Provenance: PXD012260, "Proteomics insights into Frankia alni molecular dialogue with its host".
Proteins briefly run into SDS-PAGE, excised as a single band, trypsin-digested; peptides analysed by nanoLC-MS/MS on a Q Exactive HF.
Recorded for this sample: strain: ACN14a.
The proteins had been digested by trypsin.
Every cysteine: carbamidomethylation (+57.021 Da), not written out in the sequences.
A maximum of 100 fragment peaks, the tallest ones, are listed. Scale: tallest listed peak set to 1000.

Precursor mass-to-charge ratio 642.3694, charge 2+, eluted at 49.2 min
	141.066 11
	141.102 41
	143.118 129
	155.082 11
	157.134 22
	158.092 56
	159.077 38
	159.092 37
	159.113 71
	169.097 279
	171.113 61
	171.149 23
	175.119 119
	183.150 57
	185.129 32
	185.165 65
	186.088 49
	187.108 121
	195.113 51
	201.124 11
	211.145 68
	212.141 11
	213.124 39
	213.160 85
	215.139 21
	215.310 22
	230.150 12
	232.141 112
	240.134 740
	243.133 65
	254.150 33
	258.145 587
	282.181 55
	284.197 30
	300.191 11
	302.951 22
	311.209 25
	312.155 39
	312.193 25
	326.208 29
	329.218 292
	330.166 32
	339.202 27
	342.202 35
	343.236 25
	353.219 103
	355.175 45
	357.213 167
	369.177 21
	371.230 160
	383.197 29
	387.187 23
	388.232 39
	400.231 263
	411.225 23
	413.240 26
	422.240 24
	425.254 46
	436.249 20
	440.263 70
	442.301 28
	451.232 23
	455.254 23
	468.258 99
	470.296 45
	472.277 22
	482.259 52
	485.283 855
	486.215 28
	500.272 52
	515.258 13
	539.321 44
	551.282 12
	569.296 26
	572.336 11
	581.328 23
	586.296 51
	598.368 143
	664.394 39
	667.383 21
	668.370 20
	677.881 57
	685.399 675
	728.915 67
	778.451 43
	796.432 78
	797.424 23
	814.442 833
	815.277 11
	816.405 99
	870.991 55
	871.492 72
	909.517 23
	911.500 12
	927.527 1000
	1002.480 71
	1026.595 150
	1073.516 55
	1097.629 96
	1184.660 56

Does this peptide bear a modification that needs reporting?
The answer is no.

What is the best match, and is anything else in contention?
VSAVLESLPGVGR, 0.99

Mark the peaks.
175.119: y1 +R
232.141: y2 +G
388.232: y4 +GV
485.283: y5 +P
598.368: y6 +L
685.399: y7 +S
814.442: y8 +E
927.527: y9 +L
1026.595: y10 +V
1097.629: y11 +A
1184.660: y12 +S
187.108: b2 +VS
258.145: b3 +A
357.213: b4 +V
470.296: b5 +L
158.092: y1-NH3
468.258: y5-NH3
667.383: y7-H2O
796.432: y8-H2O
909.517: y9-H2O
169.097: b2-H2O
240.134: b3-H2O
339.202: b4-H2O
581.328: b6-H2O
159.113: a2
230.150: a3
329.218: a4
442.301: a5
141.066: int. SA-H2O
143.118: int. AV-CO
155.082: int. PG
159.077: int. SA
171.113: int. AV
183.150: int. LP-CO
185.165: int. VL-CO
201.124: int. SL
211.145: int. LP
213.160: int. VL
215.139: int. LE-CO
243.133: int. LE
254.150: int. PGV
284.197: int. AVL
312.155: int. LES-H2O
330.166: int. LES
342.202: int. VLE
371.230: int. SAVL
413.240: int. AVLE

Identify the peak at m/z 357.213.
It is b4 at m/z 357.213: the first 4 residues (VSAV), charge 1+.